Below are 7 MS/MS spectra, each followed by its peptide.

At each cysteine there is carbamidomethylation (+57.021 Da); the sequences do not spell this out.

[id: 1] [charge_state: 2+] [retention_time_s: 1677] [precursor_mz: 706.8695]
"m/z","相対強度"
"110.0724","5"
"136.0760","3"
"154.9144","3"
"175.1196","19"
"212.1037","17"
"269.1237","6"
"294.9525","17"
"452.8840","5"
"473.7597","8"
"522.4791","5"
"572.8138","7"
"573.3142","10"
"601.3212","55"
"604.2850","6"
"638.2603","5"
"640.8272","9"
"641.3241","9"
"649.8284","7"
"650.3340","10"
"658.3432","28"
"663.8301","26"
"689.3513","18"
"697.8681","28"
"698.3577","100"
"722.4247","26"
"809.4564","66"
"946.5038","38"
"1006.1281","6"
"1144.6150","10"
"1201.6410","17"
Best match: PNGPTHSSTLFVR - 99%
Explained intensity: 79%; From protein: Telomeric repeat-binding factor 2-interacting protein 1 (TERF2IP, Q9NYB0)
Labelled peaks:
110.0724 → Imm-H
175.1196 → y1
212.1037 → b2
269.1237 → b3
473.7597 → y8(2+)
572.8138 → y10(2+)
601.3212 → y11(2+)
604.2850 → b6
649.8284 → y12-17(2+)
650.3340 → y12-17(2+) iso1
658.3432 → y12(2+)
697.8681 → precursor-18(2+)
698.3577 → precursor-17(2+)
722.4247 → y6
809.4564 → y7
946.5038 → y8
1144.6150 → y10
1201.6410 → y11

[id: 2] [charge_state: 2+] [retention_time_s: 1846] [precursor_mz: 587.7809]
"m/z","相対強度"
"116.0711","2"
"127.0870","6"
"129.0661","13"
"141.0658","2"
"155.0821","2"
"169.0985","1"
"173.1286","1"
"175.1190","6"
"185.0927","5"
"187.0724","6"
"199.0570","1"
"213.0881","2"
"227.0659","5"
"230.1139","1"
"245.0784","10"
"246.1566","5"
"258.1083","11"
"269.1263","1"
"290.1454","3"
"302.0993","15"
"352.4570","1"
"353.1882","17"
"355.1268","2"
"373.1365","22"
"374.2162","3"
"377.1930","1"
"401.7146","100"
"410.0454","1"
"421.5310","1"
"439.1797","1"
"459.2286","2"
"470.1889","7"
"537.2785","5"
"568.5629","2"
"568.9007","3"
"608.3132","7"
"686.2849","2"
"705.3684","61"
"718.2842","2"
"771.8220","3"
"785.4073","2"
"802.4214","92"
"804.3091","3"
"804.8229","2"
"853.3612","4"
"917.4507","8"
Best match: AGEDPPAYQAR - 99%
Explained intensity: 90%; From protein: E3 ubiquitin-protein ligase RNF31 (RNF31, Q96EP0)
Labelled peaks:
129.0661 → b2
169.0985 → internal PA
175.1190 → y1
185.0927 → internal DP-28
187.0724 → internal GE
213.0881 → internal DP
227.0659 → internal ED-18
230.1139 → a3
245.0784 → internal ED
246.1566 → y2
258.1083 → b3
302.0993 → internal GED
353.1882 → y6(2+)
355.1268 → b4-18
373.1365 → b4
374.2162 → y3
401.7146 → y7(2+)
439.1797 → internal EDPP
459.2286 → y8(2+)
470.1889 → b5
537.2785 → y4
608.3132 → y5
705.3684 → y6
802.4214 → y7
917.4507 → y8

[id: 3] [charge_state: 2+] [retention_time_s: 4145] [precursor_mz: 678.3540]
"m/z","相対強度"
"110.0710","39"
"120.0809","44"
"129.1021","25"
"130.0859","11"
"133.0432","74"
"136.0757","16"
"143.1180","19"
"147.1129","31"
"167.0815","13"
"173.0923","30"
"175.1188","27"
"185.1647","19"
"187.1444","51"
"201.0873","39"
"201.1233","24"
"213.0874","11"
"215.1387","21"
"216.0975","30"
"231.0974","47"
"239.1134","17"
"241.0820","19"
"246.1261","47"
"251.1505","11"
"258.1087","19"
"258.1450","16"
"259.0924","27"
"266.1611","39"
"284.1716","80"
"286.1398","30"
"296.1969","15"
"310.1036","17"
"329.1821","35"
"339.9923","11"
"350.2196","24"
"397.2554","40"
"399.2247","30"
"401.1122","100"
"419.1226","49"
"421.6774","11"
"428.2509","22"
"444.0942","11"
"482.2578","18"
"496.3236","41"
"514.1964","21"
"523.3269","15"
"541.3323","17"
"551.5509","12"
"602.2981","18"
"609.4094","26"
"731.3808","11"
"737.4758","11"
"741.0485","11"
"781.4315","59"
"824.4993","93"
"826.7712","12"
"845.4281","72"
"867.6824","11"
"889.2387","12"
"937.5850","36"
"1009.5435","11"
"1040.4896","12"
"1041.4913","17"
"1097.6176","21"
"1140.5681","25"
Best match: EECISQIVLHK - 99%
Explained intensity: 49%; From protein: Protein diaphanous homolog 1 (DIAPH1, O60610)
Labelled peaks:
110.0710 → Imm-H
129.1021 → y1-18
130.0859 → y1-17
133.0432 → Imm-C(cam)
147.1129 → y1
231.0974 → a2
241.0820 → b2-18
259.0924 → b2
266.1611 → y2-18
284.1716 → y2
329.1821 → internal ISQ
350.2196 → internal VLH
397.2554 → y3
401.1122 → b3-18
419.1226 → b3
428.2509 → internal SQIV
496.3236 → y4
514.1964 → b4-18
609.4094 → y5
824.4993 → y7
937.5850 → y8
1097.6176 → y9

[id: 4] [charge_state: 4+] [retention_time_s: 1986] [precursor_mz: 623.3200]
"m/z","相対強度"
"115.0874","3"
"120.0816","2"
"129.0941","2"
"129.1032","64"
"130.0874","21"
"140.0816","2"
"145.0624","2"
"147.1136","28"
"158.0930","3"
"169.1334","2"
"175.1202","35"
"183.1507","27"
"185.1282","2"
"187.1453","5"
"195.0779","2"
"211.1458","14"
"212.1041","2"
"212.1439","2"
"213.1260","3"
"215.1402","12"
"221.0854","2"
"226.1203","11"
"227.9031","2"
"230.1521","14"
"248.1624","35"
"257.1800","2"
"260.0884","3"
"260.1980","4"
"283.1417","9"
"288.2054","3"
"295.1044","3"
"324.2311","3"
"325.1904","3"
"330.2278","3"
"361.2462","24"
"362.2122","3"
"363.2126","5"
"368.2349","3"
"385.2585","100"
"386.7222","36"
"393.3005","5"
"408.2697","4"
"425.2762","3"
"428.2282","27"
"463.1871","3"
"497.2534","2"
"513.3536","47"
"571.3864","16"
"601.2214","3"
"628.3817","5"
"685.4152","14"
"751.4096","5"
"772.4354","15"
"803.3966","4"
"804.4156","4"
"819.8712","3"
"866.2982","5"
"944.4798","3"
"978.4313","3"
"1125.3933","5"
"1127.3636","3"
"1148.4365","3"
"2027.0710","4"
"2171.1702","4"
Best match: (carb)-LHKLHLAKVGDCMGDSGDKPLR - 90%
Explained intensity: 53%; From protein: Sodium-dependent phosphate transporter 1 (SLC20A1, Q8WUM9)
Labelled peaks:
129.1032 → a1
145.0624 → internal SG
158.0930 → y1-17
175.1202 → y1
183.1507 → internal PL-28
185.1282 → internal LA
211.1458 → internal PL
257.1800 → y4(2+)
260.0884 → internal GDS
288.2054 → y2
368.2349 → y3-17
385.2585 → y3
386.7222 → y7(2+)
513.3536 → y4
628.3817 → y5
772.4354 → y7
944.4798 → y9

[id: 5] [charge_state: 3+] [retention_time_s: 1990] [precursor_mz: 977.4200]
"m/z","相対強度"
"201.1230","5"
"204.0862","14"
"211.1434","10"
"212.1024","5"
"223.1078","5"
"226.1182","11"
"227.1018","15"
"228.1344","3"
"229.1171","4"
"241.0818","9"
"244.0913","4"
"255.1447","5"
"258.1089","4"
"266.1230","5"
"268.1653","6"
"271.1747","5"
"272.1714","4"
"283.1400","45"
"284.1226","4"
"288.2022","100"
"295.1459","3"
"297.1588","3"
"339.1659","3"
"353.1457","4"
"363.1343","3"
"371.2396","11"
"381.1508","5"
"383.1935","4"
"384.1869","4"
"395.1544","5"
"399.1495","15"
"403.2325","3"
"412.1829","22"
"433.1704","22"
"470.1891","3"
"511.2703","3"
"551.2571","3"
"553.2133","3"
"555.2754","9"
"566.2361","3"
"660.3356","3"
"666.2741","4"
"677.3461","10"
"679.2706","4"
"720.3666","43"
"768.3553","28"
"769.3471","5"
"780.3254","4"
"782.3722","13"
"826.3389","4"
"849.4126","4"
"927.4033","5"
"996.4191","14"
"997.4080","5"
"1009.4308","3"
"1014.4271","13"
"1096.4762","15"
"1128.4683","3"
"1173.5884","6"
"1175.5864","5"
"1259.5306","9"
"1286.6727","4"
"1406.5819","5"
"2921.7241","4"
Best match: TPSHQDNFSPGQEVFYSCEPGYDLR - 90%
Explained intensity: 55%; From protein: Complement receptor type 1 (CR1, P17927)
Labelled peaks:
212.1024 → b4(2+)
271.1747 → y2-17
283.1400 → internal PGQ
284.1226 → internal EPG
288.2022 → y2
381.1508 → internal HQD
403.2325 → y3
412.1829 → internal PGQE
433.1704 → internal PGYD
551.2571 → b5
666.2741 → b6
720.3666 → y6
780.3254 → b7
849.4126 → y7
927.4033 → b8
996.4191 → b9-18
997.4080 → b9-17
1009.4308 → y8
1014.4271 → b9
1096.4762 → y9
1259.5306 → y10
1406.5819 → y11

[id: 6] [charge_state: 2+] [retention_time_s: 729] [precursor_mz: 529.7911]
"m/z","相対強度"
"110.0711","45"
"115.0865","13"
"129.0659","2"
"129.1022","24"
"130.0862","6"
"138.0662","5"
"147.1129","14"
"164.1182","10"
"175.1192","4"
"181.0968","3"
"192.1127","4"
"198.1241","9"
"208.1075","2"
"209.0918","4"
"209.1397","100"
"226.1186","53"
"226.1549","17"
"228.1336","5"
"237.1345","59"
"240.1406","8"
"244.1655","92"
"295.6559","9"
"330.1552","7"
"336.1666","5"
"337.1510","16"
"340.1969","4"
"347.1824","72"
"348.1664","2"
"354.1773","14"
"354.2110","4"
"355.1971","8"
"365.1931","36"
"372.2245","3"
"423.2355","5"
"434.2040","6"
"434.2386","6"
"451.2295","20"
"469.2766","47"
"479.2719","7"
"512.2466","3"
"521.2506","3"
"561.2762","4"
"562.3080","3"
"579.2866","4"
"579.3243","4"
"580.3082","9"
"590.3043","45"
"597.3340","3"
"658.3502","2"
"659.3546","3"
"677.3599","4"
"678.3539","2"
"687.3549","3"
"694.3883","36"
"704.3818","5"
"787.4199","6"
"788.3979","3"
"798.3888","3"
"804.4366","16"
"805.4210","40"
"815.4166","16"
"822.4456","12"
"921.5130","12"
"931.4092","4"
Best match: HVQPQPQPK - 99%
Explained intensity: 84%; From protein: Zyxin (ZYX, Q15942)
Labelled peaks:
110.0711 → Imm-H
129.1022 → y1-18
130.0862 → y1-17
147.1129 → y1
198.1241 → internal QP-28
209.1397 → a2
226.1186 → internal QP
226.1549 → y2-18
228.1336 → internal VQ
237.1345 → b2
244.1655 → y2
295.6559 → b5(2+)
347.1824 → b3-18
348.1664 → b3-17
354.1773 → internal QPQ
354.2110 → y3-18
355.1971 → y3-17
365.1931 → b3
372.2245 → y3
451.2295 → internal QPQP
469.2766 → y4
562.3080 → a5
580.3082 → y5-17
590.3043 → b5
597.3340 → y5
677.3599 → y6-17
687.3549 → b6
694.3883 → y6
787.4199 → a7
798.3888 → b7-17
805.4210 → y7-17
815.4166 → b7
822.4456 → y7
921.5130 → y8

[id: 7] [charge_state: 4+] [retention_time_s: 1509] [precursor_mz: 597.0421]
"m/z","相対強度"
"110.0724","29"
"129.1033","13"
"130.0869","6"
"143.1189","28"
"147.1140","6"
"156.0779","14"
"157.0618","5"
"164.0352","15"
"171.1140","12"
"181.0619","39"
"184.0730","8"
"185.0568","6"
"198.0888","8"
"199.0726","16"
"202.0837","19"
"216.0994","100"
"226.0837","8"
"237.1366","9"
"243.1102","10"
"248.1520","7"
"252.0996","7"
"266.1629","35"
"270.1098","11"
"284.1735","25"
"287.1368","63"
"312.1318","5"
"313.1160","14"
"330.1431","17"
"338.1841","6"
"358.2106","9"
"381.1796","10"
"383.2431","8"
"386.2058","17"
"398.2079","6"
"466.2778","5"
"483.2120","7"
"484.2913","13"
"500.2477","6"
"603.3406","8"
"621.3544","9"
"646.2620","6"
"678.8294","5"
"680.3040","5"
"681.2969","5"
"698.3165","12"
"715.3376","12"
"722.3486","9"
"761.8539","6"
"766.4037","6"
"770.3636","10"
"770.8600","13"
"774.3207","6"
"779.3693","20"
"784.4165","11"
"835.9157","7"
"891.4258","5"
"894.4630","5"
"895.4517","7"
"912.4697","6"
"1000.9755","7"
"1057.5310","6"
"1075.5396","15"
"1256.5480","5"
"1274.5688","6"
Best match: SQAVSNQINSSGHYQYHTVHK - 99%
Explained intensity: 77%; From protein: Sodium-dependent phosphate transporter 1 (SLC20A1, Q8WUM9)
Labelled peaks:
110.0724 → Imm-H
129.1033 → y1-18
130.0869 → y1-17
143.1189 → internal AV-28
147.1140 → y1
171.1140 → internal AV
184.0730 → internal SN-18
198.0888 → b2-18
199.0726 → b2-17
202.0837 → internal SN
216.0994 → b2
237.1366 → internal VH
243.1102 → internal NQ
266.1629 → y2-18
270.1098 → b3-17
284.1735 → y2
287.1368 → b3
312.1318 → internal SNQ-18
330.1431 → internal SNQ
338.1841 → internal HTV
358.2106 → a4
383.2431 → y3
386.2058 → b4
466.2778 → y4-18
484.2913 → y4
603.3406 → y5-18
621.3544 → y5
678.8294 → y11(2+)
698.3165 → b7-17
715.3376 → b7
722.3486 → y12(2+)
766.4037 → y6-18
770.3636 → y13-18(2+)
770.8600 → y13-17(2+)
779.3693 → y13(2+)
784.4165 → y6
835.9157 → y14(2+)
891.4258 → y15-17(2+)
894.4630 → y7-18
895.4517 → y7-17
912.4697 → y7
1057.5310 → y8-18
1075.5396 → y8

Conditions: Derived from Homo sapiens. The experiment used HCD for fragmentation.